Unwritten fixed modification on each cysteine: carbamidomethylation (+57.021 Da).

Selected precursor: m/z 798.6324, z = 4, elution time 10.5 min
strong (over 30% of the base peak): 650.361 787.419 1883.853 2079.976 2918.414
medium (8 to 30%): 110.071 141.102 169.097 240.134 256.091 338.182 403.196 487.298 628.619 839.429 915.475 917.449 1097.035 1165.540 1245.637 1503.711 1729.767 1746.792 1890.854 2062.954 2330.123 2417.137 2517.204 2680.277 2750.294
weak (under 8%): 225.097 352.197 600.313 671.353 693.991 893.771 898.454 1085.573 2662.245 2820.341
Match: ASDPAAYVSHLPVHQDGSCNGLQHYAALGR
Assignment confidence: confident, 99%
PTMs: only the fixed ones
Chemical formula: C137H207N43O44S
Calculated mass: 3190.5003 Da
Mass error: +0.1 ppm
Cleavages seen: 16 of 29
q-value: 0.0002
Observed mass: 3190.500 Da
Peak assignments:
110.071,imm. H
141.102,int(PA-CO)
169.097,int(PA)
225.097,int(SH)
240.134,int(PAA)
256.091,b3-H2O
338.182,int(SHL)
403.196,int(PAAY)
487.298,y5
600.313,y11^2
628.619,y17^3
650.361,y6
693.991,y19^3
787.419,y7
893.771,y24^3
898.454,y8-NH3
915.475,y8
917.449,y25^3
1085.573,y10
1097.035,y20^2
1503.711,y14
1729.767,y16-NH3
1746.792,y16
1883.853,y17
2062.954,y19-NH3
2079.976,y19
2330.123,y21
2417.137,y22
2662.245,y24-NH3
2750.294,y25
2918.414,y27

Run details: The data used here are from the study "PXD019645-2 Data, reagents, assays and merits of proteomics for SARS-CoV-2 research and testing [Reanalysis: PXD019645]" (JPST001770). Proteins were subjected to digestion with trypsin. Acquisition instrument: Orbitrap Fusion Lumos.